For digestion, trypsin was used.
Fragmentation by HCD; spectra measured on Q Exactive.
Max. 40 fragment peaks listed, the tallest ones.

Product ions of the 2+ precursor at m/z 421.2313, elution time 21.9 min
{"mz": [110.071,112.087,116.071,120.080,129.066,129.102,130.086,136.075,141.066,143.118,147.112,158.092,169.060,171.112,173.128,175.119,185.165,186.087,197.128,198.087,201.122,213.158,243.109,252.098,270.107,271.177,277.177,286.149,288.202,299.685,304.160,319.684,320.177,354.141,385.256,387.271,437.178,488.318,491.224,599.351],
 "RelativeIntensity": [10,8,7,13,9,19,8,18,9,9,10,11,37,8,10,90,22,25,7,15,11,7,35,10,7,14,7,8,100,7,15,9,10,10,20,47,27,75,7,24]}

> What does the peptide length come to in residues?
Number of residues: 8.

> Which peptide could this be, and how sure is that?
1. [-17.0265]-QGGQTVLR, 0.99

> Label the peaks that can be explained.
[(112.09, "imm(R-NH3)"), (141.07, "a2"), (158.09, "y1-NH3"), (169.06, "b2"), (173.13, "int(TV-CO)"), (175.12, "y1"), (185.17, "int(VL-CO)"), (186.09, "int(GQ)"), (198.09, "a3"), (201.12, "int(TV)"), (213.16, "int(VL)"), (243.11, "int(GGQ)"), (271.18, "y2-NH3"), (288.20, "y2"), (299.69, "y5-H2O²⁺"), (354.14, "b4"), (387.27, "y3"), (437.18, "b5-H2O"), (488.32, "y4"), (599.35, "y5-NH3")]

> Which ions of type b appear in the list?
b2 and b4.

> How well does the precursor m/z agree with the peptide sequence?
A theoretical m/z of 421.2300 puts the error at +3.2 ppm.

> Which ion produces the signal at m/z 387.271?
Peak at m/z 387.271, assigned y3: the last 3 residues (VLR), charge 1+.